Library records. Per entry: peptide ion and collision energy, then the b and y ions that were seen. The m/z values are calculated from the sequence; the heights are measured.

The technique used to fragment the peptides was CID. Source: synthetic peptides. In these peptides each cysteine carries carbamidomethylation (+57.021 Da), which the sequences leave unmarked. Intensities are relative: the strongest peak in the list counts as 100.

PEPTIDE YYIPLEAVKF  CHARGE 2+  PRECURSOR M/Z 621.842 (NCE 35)
294.181   15.0 (y2)
327.134   62.0 (b2)
393.250   2.0 (y3)
402.237   2.0 (y7++)
440.218   27.0 (b3)
458.779   8.0 (y8++)
464.287   2.0 (y4)
537.271   2.0 (b4)
539.303   2.0 (b9++)
540.310   2.0 (y9++)
593.329   8.0 (y5)
650.355   2.0 (b5)
779.397   2.0 (b6)
803.466   100.0 (y7)
850.435   2.0 (b7)
916.550   29.0 (y8)
949.503   25.0 (b8)
1077.598   4.0 (b9)

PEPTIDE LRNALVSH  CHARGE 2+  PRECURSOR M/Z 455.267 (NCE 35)
156.077   60.0 (y1)
243.109   57.0 (y2)
270.192   5.0 (b2)
320.674   1.0 (y6++)
342.177   14.0 (y3)
377.732   2.0 (b7++)
384.235   12.0 (b3)
398.725   3.0 (y7++)
526.298   2.0 (y5)
568.357   25.0 (b5)
640.341   13.0 (y6)
667.425   100.0 (b6)
754.457   82.0 (b7)

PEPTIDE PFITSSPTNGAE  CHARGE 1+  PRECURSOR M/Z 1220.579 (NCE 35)
358.213   1.0 (b3)
459.260   5.0 (b4)
546.292   3.0 (b5)
588.262   100.0 (y6)
633.324   9.0 (b6)
675.294   43.0 (y7)
730.377   4.0 (b7)
762.326   17.0 (y8)
863.374   19.0 (y9)
976.458   20.0 (y10)
1002.489   2.0 (b10)
1073.526   9.0 (b11)
1123.527   3.0 (y11)

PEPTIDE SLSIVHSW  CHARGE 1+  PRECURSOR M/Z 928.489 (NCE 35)
288.155   1.0 (b3)
292.129   3.0 (y2)
401.239   3.0 (b4)
429.188   63.0 (y3)
500.308   8.0 (b5)
528.257   22.0 (y4)
637.367   74.0 (b6)
641.341   9.0 (y5)
724.399   100.0 (b7)
728.373   18.0 (y6)